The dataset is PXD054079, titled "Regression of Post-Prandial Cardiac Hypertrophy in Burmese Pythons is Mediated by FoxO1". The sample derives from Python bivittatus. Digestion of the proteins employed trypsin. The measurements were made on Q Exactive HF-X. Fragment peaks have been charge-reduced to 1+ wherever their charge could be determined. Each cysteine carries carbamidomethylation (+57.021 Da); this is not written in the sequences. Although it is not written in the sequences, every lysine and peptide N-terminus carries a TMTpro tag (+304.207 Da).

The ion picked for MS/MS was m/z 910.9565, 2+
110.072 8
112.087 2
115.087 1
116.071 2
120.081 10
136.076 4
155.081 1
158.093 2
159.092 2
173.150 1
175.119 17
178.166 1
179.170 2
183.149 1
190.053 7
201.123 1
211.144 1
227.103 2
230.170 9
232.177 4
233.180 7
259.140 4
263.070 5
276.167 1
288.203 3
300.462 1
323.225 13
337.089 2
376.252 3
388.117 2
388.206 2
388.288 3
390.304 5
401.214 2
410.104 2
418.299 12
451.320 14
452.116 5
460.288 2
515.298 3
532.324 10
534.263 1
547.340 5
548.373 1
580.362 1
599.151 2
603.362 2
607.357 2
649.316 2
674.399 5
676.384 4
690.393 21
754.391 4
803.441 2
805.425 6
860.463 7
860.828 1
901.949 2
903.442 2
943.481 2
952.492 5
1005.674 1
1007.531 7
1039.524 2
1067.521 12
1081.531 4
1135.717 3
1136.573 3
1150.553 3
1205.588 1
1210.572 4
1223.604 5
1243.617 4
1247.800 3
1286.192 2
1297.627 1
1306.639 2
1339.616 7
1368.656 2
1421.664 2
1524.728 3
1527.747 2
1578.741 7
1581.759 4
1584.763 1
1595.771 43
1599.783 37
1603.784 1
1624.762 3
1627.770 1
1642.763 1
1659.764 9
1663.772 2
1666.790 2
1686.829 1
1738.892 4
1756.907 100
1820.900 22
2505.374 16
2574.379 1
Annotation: precursor+ at 1820.900, y6-CH4SO+ at 690.393, y1+ at 175.119, b6+ at 1067.521, b1+ at 418.299, imm F at 120.081, y11-CH4SO+ at 1339.616, b4+ at 805.425, a1+ at 390.304, b5+ at 952.492, b2+ at 547.340, y10-CH4SO+ at 1210.572, y6+ at 754.391, y2-NH3+ at 259.140, y9-CH4SO+ at 1081.531, b3+ at 676.384, b7-CH4SO+ at 1150.553, imm R-NH3 at 112.087, y5+ at 607.357, b10-H2O+ at 1527.747, a6+ at 1039.524, b9-CH4SO+ at 1368.656, precursor-H2O++ at 901.949, y4+ at 460.288, y1-NH3+ at 158.093, b8-CH4SO+ at 1297.627, y2+ at 276.167
Match: LEEEFDM[Oxidation]FALTR 0.99
Mods: oxidation on M7
Monoisotopic mass: 1819.8987 Da
Mass error: -0.1 ppm
Bond coverage: 10 of 11
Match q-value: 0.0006
Protein: Target of Myb protein 1 (TOM1, A0A9F2QZ17)
Location: 368-379
Protein's organism: Python bivittatus
Measured neutral mass: 1819.898 Da
Order not fixed by the main ion series: A9-L10